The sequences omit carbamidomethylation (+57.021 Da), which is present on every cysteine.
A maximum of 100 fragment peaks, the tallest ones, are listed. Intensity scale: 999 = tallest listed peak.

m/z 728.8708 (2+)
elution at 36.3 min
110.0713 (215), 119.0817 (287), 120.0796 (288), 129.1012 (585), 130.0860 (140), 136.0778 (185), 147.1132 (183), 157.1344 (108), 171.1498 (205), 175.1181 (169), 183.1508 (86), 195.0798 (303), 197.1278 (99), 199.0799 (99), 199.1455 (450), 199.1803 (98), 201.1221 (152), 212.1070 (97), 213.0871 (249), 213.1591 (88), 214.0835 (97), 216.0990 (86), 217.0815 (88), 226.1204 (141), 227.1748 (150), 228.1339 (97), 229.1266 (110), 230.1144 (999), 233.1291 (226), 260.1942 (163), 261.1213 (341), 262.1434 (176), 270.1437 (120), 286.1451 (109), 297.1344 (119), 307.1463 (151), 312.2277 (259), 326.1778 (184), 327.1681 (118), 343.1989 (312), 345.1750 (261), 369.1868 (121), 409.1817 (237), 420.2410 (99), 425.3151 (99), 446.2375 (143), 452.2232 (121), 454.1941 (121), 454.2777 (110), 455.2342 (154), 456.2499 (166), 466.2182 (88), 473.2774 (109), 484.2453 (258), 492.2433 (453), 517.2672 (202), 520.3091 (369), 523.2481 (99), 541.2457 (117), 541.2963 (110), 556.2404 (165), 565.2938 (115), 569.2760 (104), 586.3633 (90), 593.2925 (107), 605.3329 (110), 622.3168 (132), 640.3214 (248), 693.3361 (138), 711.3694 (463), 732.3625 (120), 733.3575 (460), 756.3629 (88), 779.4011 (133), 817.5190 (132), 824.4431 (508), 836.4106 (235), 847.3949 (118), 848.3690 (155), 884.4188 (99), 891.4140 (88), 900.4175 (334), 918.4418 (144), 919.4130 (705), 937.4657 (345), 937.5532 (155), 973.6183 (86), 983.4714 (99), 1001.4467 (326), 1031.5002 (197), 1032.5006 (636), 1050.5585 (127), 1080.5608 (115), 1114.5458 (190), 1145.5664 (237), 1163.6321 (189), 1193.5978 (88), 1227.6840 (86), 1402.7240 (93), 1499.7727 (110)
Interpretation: TQLLTGSSLFM[+15.9949]DK - 0.99
Modified residues: oxidation on M11; Molecular formula: C63H105N15O22S; Error: -0.6 ppm; Matched intensity: 27%; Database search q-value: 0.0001; Protein's organism: Oryctolagus cuniculus
Labelled peaks: 230.1144 [b2+], 129.1012 [y1-H2O+], 492.2433 [y4-CH4SO+], 937.4657 [y9-CH4SO+], 900.4175 [y8+], 343.1989 [b3+], 120.0796 [Imm-F], 213.0871 [b2-NH3+], 409.1817 [y3+], 1114.5458 [y10+], 1163.6321 [y11-CH4SO+], 147.1132 [y1+], 262.1434 [y2+], 556.2404 [y4+], 130.0860 [y1-NH3+], 779.4011 [y7-CH4SO+], 605.3329 [y5-CH4SO+], 212.1070 [b2-H2O+], 756.3629 [y6+]

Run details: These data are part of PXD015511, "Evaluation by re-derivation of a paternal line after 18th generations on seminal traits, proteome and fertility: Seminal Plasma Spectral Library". organism=Oryctolagus cuniculus. Conditions of this sample: strain: paternal line R; material: seminal plasma; extract: 1D SDS-PAGE gel slices, in-gel trypsin digest. The digesting enzyme was trypsin. Analysis was carried out on TripleTOF 5600.